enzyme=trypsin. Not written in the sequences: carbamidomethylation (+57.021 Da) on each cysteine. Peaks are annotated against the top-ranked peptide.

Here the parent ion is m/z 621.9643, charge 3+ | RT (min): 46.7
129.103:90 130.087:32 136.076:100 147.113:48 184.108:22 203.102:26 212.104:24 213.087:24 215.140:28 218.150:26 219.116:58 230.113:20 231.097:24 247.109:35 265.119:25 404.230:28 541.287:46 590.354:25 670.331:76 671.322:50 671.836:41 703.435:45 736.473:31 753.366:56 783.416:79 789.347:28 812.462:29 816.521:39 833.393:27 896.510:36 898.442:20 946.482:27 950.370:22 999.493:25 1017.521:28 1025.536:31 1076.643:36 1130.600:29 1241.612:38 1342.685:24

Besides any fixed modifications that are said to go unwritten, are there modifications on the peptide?
No modifications to list.

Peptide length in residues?
Length: 16 residues.

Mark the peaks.
147.113 -> y1 +K | 218.150 -> y2 +A | 404.230 -> y3 +W | 541.287 -> y4 +H | 670.331 -> y5 +E | 783.416 -> y6 +I | 896.510 -> y7 +L | 1025.536 -> y8 +E | 1241.612 -> y10 +SE | 1342.685 -> y11 +T | 671.836 -> y11++ | 753.366 -> y12++ +Y | 230.113 -> b3 +AGT | 129.103 -> y1-H2O | 130.087 -> y1-NH3 | 212.104 -> b3-H2O | 950.370 -> b9-H2O | 203.102 -> TE-CO internal | 213.087 -> TE-H2O internal | 231.097 -> TE internal | 247.109 -> YT-H2O internal | 265.119 -> YT internal | 136.076 -> imm. Y

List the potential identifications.
1. AGTEYTSEELIEHWAK (firm)
Further peaks fit a co-eluting peptide: KNPLGLIIALDENKEAK [z=3] - 736.473 -> b7 | 946.482 -> y8 | 1017.521 -> y9 | 1130.600 -> y10